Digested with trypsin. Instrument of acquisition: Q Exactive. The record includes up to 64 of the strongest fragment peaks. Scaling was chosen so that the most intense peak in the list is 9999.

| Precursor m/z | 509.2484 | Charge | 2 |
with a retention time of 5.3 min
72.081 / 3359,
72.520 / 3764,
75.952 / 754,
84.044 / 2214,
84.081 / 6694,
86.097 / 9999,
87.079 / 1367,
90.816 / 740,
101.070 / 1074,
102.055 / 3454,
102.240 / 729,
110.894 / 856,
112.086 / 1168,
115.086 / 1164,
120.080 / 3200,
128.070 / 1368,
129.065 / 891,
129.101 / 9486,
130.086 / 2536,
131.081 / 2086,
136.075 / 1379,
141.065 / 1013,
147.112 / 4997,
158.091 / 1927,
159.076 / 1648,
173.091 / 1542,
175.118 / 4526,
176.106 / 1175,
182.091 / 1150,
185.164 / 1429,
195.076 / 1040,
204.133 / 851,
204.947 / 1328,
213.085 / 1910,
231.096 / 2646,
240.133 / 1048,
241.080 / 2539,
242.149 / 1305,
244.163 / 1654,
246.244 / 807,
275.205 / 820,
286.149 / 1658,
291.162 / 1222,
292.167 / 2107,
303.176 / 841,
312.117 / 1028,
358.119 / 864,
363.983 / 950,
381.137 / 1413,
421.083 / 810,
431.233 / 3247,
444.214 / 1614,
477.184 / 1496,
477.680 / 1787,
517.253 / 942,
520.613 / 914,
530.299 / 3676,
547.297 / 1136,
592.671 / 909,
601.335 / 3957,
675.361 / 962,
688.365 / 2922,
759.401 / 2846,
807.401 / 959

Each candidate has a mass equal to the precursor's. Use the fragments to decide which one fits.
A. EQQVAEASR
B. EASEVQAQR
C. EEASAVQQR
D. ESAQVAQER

C
Matches (b and y ions) = 1 for A, 3 for B, 7 for C and 1 for D.

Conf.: very high
Matched peaks:
mz,ion
175.118,y1
303.176,y2
431.233,y3
530.299,y4
601.335,y5
688.365,y6
759.401,y7
158.091,y1-NH3
286.149,y2-NH3
241.080,b2-H2O
312.117,b3-H2O
102.055,a1
231.096,a2
72.081,immonium V
84.044,immonium E-H2O
101.070,immonium Q
112.086,immonium R-NH3